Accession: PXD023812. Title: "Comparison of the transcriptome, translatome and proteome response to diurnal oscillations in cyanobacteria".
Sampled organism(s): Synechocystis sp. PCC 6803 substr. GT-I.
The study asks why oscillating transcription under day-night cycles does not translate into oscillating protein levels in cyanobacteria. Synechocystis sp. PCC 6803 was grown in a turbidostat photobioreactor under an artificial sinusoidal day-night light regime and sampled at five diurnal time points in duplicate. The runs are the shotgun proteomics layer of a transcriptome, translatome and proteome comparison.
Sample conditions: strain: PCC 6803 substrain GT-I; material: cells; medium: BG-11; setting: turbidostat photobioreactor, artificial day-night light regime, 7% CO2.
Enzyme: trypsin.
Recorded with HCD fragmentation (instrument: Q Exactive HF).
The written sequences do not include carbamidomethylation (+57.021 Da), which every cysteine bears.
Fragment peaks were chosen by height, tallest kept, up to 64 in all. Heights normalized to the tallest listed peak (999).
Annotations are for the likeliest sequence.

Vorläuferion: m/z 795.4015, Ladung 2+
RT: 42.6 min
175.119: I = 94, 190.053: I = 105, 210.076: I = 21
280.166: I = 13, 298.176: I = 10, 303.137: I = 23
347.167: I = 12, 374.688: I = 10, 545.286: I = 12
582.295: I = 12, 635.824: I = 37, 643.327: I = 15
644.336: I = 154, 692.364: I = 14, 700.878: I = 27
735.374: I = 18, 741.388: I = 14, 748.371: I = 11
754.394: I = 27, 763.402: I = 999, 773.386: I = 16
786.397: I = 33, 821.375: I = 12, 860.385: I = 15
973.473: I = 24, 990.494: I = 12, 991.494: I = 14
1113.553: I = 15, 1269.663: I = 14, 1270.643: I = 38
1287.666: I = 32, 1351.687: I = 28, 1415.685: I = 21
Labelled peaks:
| m/z | ion |
|---|---|
| 175.119 | y1 |
| 347.167 | y3 |
| 748.371 | y7 |
| 374.688 | y7++ |
| 990.494 | y9 |
| 545.286 | y10++ |
| 1287.666 | y12 |
| 644.336 | y12++ |
| 700.878 | y13++ |
| 190.053 | b1 |
| 303.137 | b2 |
| 1415.685 | b13 |
| 860.385 | y8-NH3 |
| 973.473 | y9-NH3 |
| 1269.663 | y12-H2O |
| 1270.643 | y12-NH3 |
| 635.824 | y12-NH3++ |
| 692.364 | y13-NH3++ |
| 582.295 | b5-H2O |
| 1351.687 | b13-CH4SO |
| 763.402 | parent-CH4SO++ |
| 786.397 | parent-H2O++ |
| 280.166 | int. PTV-H2O |
| 298.176 | int. PTV |
| 991.494 | y9 13C |
Match: [+42.0106]-M[+15.9949]IPTVIETSGRGDR
Reliability: 0.99
Modified residues: acetylation on the N-terminus and oxidation on M1; Formula: C65H112N20O24S; Monoisotopic mass: 1588.7879 Da; Mass error: +0.3 ppm; Cleavages seen: 7 of 13; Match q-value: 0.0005; Organism: Synechocystis sp.